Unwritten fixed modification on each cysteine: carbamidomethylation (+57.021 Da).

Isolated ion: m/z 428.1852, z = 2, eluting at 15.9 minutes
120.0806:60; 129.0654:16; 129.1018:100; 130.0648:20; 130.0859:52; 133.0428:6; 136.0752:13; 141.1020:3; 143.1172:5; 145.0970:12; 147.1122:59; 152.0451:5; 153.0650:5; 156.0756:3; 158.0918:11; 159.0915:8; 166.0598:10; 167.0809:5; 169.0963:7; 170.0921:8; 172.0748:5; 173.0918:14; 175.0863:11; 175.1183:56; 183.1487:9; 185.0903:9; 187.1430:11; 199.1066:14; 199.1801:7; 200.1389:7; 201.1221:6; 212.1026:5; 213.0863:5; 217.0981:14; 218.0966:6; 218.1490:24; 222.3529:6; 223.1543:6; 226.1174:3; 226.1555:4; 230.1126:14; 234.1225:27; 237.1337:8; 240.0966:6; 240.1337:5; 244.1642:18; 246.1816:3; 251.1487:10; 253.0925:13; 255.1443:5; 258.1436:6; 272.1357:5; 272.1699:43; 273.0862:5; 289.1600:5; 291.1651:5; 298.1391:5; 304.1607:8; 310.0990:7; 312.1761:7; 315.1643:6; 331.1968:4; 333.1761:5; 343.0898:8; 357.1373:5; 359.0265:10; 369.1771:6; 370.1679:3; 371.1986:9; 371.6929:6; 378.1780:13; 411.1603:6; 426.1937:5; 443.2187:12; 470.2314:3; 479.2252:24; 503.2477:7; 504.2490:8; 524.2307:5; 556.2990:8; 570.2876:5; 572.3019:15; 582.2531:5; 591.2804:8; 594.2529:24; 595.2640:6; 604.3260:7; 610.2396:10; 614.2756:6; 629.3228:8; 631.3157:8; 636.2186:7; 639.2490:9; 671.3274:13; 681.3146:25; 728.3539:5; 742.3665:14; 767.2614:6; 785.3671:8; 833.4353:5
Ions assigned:
m/z 120.0806: Imm-F
m/z 129.1018: y1-H2O
m/z 130.0859: y1-NH3
m/z 133.0428: Imm-C(cam)
m/z 147.1122: y1
m/z 200.1389: y2-H2O
m/z 201.1221: y2-NH3
m/z 218.1490: y2
m/z 234.1225: a2
m/z 378.1780: y3
m/z 479.2252: y4
m/z 594.2529: y5
Suggested sequence: NFDTCAK
P(correct): 99%
Mods: only the fixed ones
Molecular formula: C35H54N10O13S
Backbone bonds with an ion: 5 of 6
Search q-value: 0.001
Neutral mass: 854.356 Da

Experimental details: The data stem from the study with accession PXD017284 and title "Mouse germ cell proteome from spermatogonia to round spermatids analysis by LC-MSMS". Source species: Mus musculus. The sample: material: male germ cells; fraction: fraction 1. The digest was prepared with trypsin. The measurements used Q Exactive HF as the mass spectrometer and HCD for fragmentation.